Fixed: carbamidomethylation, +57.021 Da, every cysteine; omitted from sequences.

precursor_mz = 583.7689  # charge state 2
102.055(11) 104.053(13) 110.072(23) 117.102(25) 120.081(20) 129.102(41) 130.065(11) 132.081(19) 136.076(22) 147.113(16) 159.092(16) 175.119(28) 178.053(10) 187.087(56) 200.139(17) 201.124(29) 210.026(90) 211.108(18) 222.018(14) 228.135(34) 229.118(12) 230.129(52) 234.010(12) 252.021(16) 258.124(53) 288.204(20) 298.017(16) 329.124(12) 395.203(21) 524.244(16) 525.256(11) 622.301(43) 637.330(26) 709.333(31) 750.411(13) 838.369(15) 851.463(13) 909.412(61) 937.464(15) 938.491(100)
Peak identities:
147.113 → y1
525.256 → y4
622.301 → y5
709.333 → y6
838.369 → y7
909.412 → y8
258.124 → b2
129.102 → y1-18
230.129 → a2
102.055 → E immonium
120.081 → F immonium
159.092 → W immonium
Putative IDs:
* AWAESPCAFK | 99%
Mods: only the fixed ones | Monoisotopic mass: 1165.5226 Da | Precursor mass error: +0.5 ppm | Share of listed intensity explained: 35% | Cleavages seen: 6 of 9 | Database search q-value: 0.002 | Source protein: Uncharacterized protein (DPMN_013027, A0A9D4N3J3) | Position in protein: 40-49 | Residues the ladder does not order: A1-W2, C7-F9

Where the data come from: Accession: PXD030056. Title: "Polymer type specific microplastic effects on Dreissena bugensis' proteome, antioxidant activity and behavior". organism=Dreissena rostriformis bugensis. Experimental condition: material: digestive gland. Proteins were digested with trypsin. MS instrument: Q Exactive HF-X.